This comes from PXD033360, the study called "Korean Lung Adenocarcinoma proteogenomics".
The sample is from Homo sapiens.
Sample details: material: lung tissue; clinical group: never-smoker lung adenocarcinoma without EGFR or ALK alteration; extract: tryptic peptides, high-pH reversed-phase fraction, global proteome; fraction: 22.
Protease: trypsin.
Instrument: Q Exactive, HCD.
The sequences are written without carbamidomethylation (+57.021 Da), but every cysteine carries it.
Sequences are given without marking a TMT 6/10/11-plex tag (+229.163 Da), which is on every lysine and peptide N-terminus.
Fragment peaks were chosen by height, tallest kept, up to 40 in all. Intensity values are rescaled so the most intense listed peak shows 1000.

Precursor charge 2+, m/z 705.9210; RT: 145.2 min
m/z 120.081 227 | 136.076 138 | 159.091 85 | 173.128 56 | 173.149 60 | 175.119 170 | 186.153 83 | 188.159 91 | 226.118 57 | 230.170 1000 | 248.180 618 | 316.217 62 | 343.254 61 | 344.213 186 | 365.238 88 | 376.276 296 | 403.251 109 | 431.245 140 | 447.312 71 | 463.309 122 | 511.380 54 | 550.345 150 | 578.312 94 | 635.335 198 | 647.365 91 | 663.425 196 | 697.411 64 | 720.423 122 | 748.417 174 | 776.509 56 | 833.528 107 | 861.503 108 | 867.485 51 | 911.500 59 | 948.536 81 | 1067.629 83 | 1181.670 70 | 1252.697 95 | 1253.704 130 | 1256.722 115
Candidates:
- NSFGILSSK	99%
Molecular formula: C58[13C]8H109N13[15N]2O18 | Matched intensity: 61% | Backbone bonds with an ion: 8 of 8 | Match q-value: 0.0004 | Source protein: Transcription factor Sp2 (SP2, Q02086) | Species: Homo sapiens | Precursor neutral mass: 1409.827 Da | Stretches of unproven order: none
Peak assignments:
ion	m/z
Imm-F	120.081
tag ion	230.170
a1	316.217
b1	344.213
y1	376.276
a2	403.251
b2	431.245
y2	463.309
y3	550.345
b3	578.312
b4	635.335
y4	663.425
p-NH3^2	697.411
a5	720.423
b5	748.417
y5	776.509
y6	833.528
b6	861.503
b7	948.536
y8	1067.629